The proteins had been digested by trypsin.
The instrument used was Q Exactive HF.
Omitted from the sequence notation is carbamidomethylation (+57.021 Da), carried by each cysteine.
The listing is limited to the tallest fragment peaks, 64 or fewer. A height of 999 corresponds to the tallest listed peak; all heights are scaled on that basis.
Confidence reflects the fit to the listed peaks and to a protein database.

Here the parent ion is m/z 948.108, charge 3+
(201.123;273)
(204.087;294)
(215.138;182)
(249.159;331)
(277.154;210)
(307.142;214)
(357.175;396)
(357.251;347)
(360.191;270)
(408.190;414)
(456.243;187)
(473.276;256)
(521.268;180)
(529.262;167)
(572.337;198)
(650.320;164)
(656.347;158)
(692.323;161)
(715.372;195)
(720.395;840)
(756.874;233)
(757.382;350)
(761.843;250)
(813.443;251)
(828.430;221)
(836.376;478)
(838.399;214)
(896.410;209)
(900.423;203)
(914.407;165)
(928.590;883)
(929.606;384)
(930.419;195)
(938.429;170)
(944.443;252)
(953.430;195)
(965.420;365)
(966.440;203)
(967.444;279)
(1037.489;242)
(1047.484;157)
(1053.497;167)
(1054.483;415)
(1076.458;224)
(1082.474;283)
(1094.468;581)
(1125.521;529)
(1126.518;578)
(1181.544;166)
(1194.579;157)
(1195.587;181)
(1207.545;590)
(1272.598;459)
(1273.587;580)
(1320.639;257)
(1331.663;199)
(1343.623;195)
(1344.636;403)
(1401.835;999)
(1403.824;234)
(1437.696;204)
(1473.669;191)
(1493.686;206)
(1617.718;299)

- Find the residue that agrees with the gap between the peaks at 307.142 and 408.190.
  The gap is 101.048, which matches threonine (T), residue mass 101.048.

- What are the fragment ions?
  307.142 y2; 408.190 y3; 521.268 y4; 650.320 y5; 836.376 y7; 965.420 y8; 1094.468 y9; 1207.545 y10; 1320.639 y11; 529.262 b5; 715.372 b7; 828.430 b8; 761.843 b13²⁺; 1076.458 y9-H2O

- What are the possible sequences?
  1. DGEKVSVLCQENYLIQ(deam)EGEEITCK | secure, 99%